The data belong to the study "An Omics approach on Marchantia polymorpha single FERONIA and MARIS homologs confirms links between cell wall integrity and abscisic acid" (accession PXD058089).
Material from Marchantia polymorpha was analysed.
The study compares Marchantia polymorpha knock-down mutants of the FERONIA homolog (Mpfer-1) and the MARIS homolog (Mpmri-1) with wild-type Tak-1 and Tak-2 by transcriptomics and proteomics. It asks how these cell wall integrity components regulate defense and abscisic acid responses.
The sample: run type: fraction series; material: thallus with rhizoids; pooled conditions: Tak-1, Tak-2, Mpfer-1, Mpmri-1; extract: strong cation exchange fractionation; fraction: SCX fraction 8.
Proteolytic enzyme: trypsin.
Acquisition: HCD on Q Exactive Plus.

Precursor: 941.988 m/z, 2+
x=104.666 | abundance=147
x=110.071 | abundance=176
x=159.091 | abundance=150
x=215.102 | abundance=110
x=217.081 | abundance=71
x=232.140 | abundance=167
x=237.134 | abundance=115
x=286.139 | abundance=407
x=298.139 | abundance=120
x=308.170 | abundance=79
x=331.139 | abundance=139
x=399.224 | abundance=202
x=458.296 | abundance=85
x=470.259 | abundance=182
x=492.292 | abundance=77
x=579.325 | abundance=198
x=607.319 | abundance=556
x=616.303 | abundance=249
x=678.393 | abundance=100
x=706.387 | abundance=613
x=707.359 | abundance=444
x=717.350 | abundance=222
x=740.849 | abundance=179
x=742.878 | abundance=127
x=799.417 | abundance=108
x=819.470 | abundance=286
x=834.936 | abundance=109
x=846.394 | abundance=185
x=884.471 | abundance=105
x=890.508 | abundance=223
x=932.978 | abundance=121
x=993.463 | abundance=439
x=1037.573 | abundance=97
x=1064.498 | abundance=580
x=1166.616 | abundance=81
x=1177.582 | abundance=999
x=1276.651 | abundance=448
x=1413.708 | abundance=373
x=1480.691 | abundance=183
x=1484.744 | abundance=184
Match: DVALAHVLAFETPSAEGR
Certainty: confident
Theoretical neutral mass: 1881.9585 Da | Explained intensity: 88% | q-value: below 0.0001 | Order not shown by the fragments: P13-E16, G17-R18
Ions assigned:
x=104.666 | abundance=147 | ann=n/a
x=110.071 | abundance=176 | ann=imm(H)
x=159.091 | abundance=150 | ann=n/a
x=215.102 | abundance=110 | ann=b(2)
x=217.081 | abundance=71 | ann=n/a
x=232.140 | abundance=167 | ann=y(2)
x=237.134 | abundance=115 | ann=int(HV)
x=286.139 | abundance=407 | ann=b(3)
x=298.139 | abundance=120 | ann=n/a
x=308.170 | abundance=79 | ann=int(AHV)
x=331.139 | abundance=139 | ann=n/a
x=399.224 | abundance=202 | ann=b(4)
x=458.296 | abundance=85 | ann=n/a
x=470.259 | abundance=182 | ann=b(5)
x=492.292 | abundance=77 | ann=n/a
x=579.325 | abundance=198 | ann=a(6)
x=607.319 | abundance=556 | ann=b(6)
x=616.303 | abundance=249 | ann=y(6)
x=678.393 | abundance=100 | ann=a(7)
x=706.387 | abundance=613 | ann=b(7)
x=707.359 | abundance=444 | ann=y(13)^2
x=717.350 | abundance=222 | ann=y(7)
x=740.849 | abundance=179 | ann=n/a
x=742.878 | abundance=127 | ann=y(14)^2
x=799.417 | abundance=108 | ann=y(15)^2
x=819.470 | abundance=286 | ann=b(8)
x=834.936 | abundance=109 | ann=y(16)^2
x=846.394 | abundance=185 | ann=y(8)
x=884.471 | abundance=105 | ann=y(17)^2
x=890.508 | abundance=223 | ann=b(9)
x=932.978 | abundance=121 | ann=p-H2O^2
x=993.463 | abundance=439 | ann=y(9)
x=1037.573 | abundance=97 | ann=b(10)
x=1064.498 | abundance=580 | ann=y(10)
x=1166.616 | abundance=81 | ann=b(11)
x=1177.582 | abundance=999 | ann=y(11)
x=1276.651 | abundance=448 | ann=y(12)
x=1413.708 | abundance=373 | ann=y(13)
x=1480.691 | abundance=183 | ann=n/a
x=1484.744 | abundance=184 | ann=y(14)